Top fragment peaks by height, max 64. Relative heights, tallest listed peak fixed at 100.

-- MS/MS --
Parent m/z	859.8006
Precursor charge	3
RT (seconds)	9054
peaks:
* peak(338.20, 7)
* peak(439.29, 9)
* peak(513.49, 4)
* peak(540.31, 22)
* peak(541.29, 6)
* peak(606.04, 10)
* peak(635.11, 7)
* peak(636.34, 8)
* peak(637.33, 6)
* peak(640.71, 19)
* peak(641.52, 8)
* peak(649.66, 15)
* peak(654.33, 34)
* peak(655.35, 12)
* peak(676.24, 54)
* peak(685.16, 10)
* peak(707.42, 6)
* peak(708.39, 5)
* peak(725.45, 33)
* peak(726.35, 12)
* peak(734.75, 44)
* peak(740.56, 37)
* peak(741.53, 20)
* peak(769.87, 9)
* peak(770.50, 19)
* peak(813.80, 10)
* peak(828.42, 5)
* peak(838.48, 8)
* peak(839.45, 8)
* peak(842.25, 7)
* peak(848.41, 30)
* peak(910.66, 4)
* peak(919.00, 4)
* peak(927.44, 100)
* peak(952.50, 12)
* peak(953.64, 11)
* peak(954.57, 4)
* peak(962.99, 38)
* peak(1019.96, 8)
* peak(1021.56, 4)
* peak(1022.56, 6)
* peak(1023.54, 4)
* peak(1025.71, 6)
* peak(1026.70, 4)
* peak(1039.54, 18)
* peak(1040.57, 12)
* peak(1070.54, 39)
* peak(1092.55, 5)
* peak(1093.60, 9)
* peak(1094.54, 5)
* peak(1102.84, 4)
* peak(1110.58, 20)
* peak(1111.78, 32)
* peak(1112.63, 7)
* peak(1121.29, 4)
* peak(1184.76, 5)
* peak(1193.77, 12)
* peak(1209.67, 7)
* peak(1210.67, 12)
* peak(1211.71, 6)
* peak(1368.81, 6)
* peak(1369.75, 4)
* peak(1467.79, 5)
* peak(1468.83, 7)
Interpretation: [+229.1629]-VLAGAVIGDGQSAVASNIANTTYR
Assignment confidence: 0.99
PTMs: a TMT 6/10/11-plex tag on the N-terminus
Theoretical neutral mass: 2576.3761 Da
Explained intensity: 77%
Bonds covered: 15 of 23
Protein: Activating molecule in BECN1-regulated autophagy protein 1 (AMBRA1, Q9C0C7)
Position in protein: 838-861
Species: Homo sapiens
Order taken from the database: V1-V6, I7-G8, G10-Q11, Y23-R24
Annotation: y2 = 338.20; y3 = 439.29; y4 = 540.31; y4 13C = 541.29; b11²⁺ = 606.04; y5-H2O = 636.34; y12²⁺ or b12-H2O²⁺ = 640.71; b12²⁺ = 649.66; y5 = 654.33; y5 13C = 655.35; b13²⁺ = 685.16; y6-H2O = 707.42; y6 = 725.45; y6 13C = 726.35; b14²⁺ = 734.75; b6 = 740.56; b6 13C = 741.53; b15²⁺ = 769.87; b16²⁺ = 813.80; y7 = 838.48; b8 = 910.66; b18²⁺ = 927.44; y8 = 952.50; b19²⁺ = 962.99; b20²⁺ = 1019.96; y9-H2O = 1021.56; y9-NH3 = 1022.56; y9-NH3 13C = 1023.54; b9 = 1025.71; b9 13C = 1026.70; y9 = 1039.54; y9 13C = 1040.57; b21²⁺ = 1070.54; y10-H2O = 1092.55; y10-NH3 = 1093.60; y10-NH3 13C = 1094.54; y10 = 1110.58; b22-H2O²⁺ = 1111.78; y11 = 1209.67; b11 = 1210.67; b11 13C = 1211.71; b13 = 1368.81; b13 13C = 1369.75; b14 = 1467.79

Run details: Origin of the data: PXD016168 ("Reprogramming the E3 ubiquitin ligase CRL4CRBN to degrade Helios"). The sample under study is from Homo sapiens. Sample details: run type: fraction series; strain: Jurkat; material: cells; health: T-cell acute lymphoblastic leukemia cell line; time: 4 hours; tmt channels: vehicle (DMSO) x3, ALV1 1 µM, ALV2 1 µM; fraction: 8. Enzyme: trypsin. Spectra from Orbitrap Fusion Lumos, fragmentation method CID. Fragments were measured at unit resolution, so match them within 0.5 m/z.